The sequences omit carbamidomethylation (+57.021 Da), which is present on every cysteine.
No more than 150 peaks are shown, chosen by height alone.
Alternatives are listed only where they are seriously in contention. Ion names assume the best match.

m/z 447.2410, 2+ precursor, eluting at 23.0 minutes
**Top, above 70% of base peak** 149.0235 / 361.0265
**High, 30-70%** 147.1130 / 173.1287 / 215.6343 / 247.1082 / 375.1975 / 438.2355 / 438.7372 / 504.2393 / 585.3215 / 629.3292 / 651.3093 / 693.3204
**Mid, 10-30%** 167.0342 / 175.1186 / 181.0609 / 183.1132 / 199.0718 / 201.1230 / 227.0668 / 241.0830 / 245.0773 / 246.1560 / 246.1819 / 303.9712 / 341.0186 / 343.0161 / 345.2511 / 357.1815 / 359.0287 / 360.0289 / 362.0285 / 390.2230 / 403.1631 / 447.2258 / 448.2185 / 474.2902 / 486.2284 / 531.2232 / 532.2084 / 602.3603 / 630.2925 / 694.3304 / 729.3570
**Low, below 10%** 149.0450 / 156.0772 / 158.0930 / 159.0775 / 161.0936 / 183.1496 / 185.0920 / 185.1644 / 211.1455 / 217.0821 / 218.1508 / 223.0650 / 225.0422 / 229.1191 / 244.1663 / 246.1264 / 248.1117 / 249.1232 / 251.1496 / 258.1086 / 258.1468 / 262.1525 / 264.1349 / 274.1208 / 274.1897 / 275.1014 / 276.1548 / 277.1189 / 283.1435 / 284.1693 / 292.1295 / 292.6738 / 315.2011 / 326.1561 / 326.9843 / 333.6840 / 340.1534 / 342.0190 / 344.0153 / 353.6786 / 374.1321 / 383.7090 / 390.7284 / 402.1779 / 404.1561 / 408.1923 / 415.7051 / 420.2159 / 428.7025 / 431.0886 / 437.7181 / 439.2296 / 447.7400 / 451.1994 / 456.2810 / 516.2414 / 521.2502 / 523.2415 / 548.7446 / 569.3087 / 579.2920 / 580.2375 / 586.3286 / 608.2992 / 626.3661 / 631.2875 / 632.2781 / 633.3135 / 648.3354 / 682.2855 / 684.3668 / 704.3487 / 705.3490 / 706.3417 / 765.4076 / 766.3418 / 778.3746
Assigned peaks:
- 147.1130: y1
- 246.1819: y2
- 264.1349: a2
- 274.1208: b2-H2O
- 275.1014: b2-NH3
- 292.1295: b2
- 292.6738: y5-H2O²⁺
- 345.2511: y3
- 402.1779: b3-H2O
- 403.1631: b3-NH3
- 438.2355: p-H2O²⁺
- 438.7372: p-H2O²⁺ 13C
- 456.2810: y4-H2O
- 474.2902: y4
- 531.2232: b4-H2O
- 532.2084: b4-NH3
- 585.3215: y5-NH3
- 586.3286: y5-NH3 13C
- 602.3603: y5
- 630.2925: b5-H2O
- 729.3570: b6-H2O
- 765.4076: y6
Best match: QYQEVVK
Confidence in the match: firm, 99%
Mods: none; Calculated monoisotopic mass: 892.4654 Da; Intensity explained: 26%; Bonds covered: 6 of 6; Protein: Translocase of outer mitochondrial membrane 34 (TOMM34, A0ABI0NLH2); Protein positions: 257-263; Protein's organism: Bos taurus; Residues whose order the peaks leave open: none
Further peaks fit a co-eluting peptide: EDFEEAR, charge 2, m/z 448.19; its peaks: y1 175.1186, b2 245.0773, y2 246.1560, y3 375.1975, y4 504.2393, y5 651.3093, y6 766.3418

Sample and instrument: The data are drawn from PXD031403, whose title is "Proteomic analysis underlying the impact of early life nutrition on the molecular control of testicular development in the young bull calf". This one is from Bos taurus. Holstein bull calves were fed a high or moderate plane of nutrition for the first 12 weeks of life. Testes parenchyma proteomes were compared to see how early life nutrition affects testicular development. Recorded for this sample: material: testes parenchyma. Protein digestion was performed with trypsin. Mass spectrometer: Q Exactive. Fragmentation method: HCD.